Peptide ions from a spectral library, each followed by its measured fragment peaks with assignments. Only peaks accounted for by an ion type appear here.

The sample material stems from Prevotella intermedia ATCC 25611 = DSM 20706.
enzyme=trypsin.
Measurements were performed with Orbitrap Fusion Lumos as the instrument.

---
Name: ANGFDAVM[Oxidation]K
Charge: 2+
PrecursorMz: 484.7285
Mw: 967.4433
masses: [120.080, 129.102, 130.086, 147.113, 158.092, 169.060, 172.071, 186.087, 225.098, 226.082, 230.150, 243.109, 276.138, 286.139, 294.148, 320.124, 329.218, 391.161, 393.216, 400.255, 464.253, 488.177, 515.282, 579.280, 662.349, 719.371, 726.348, 783.369]
heights: [383, 215, 94, 244, 132, 482, 97, 620, 95, 110, 223, 210, 113, 99, 748, 75, 90, 131, 300, 241, 396, 95, 576, 999, 131, 522, 188, 566]
annotation: ["Imm-F", "y1-H2O", "y1-NH3", "y1", "a2", "b2-NH3", "internal NG", "b2", "b3-H2O", "b3-NH3", "y2-CH4SO", "b3", "y2-H2O", "internal DAV", "y2", "internal GFD", "y3-CH4SO", "internal GFDA", "y3", "y4-CH4SO", "y4", "b5-NH3", "y5-CH4SO", "y5", "y6-CH4SO", "y7-CH4SO", "y6", "y7"]
Certainty: firm, 99%

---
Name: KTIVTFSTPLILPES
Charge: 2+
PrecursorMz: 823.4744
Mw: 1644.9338
masses: [120.080, 199.107, 211.144, 217.082, 227.102, 235.092, 314.134, 332.145, 340.188, 442.304, 445.229, 690.421, 860.486, 878.498, 1088.637, 1173.721, 1201.720, 1296.796, 1314.803, 1315.805]
heights: [24, 192, 66, 56, 556, 75, 91, 999, 39, 50, 134, 37, 74, 107, 176, 36, 165, 43, 99, 129]
annotation: ["Imm-F", "internal TP", "internal PL", "y2-H2O", "internal PE", "y2", "y3-H2O", "y3", "internal LPE", "b4", "y4", "b6", "b8-H2O", "b8", "b10", "a11", "b11", "b12-H2O", "b12", "b12 iso1"]
Certainty: firm, 99%